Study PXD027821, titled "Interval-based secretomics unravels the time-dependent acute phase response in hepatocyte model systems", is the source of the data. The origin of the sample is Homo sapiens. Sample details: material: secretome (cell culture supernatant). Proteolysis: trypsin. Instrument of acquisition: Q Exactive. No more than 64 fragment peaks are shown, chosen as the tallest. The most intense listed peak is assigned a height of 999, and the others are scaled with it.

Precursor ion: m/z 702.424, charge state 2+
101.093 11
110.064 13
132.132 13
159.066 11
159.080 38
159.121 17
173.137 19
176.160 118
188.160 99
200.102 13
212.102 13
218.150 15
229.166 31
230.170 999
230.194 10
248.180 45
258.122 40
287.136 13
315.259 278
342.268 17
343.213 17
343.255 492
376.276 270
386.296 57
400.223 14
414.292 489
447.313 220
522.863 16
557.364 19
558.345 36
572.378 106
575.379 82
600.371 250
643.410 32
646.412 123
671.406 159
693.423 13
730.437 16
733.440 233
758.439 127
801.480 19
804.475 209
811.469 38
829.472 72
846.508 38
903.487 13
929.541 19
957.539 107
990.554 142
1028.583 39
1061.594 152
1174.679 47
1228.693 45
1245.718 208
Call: (+229.16)-LAWASAQAK(+229.16) - 0.99
Elemental formula: C59[13C]8H108N14[15N]2O16
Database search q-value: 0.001
Peptide ends: one end was not made by the enzyme
Stretches of unproven order: none
Interpreted peaks: {"AQ internal": 200.102, "tag ion": 230.170, "AW internal": 258.122, "SAQ internal": 287.136, "a1": 315.259, "b1": 343.255, "y1": 376.276, "a2": 386.296, "b2": 414.292, "y2": 447.313, "y3-18": 557.364, "y3-17": 558.345, "a3": 572.378, "y3": 575.379, "b3": 600.371, "a4": 643.410, "y4": 646.412, "b4": 671.406, "precursor-18^2+": 693.423, "y5": 733.440, "b5": 758.439, "a6": 801.480, "y6": 804.475, "b6-18": 811.469, "b6": 829.472, "a7": 929.541, "b7": 957.539, "y7": 990.554, "b8": 1028.583, "y8": 1061.594}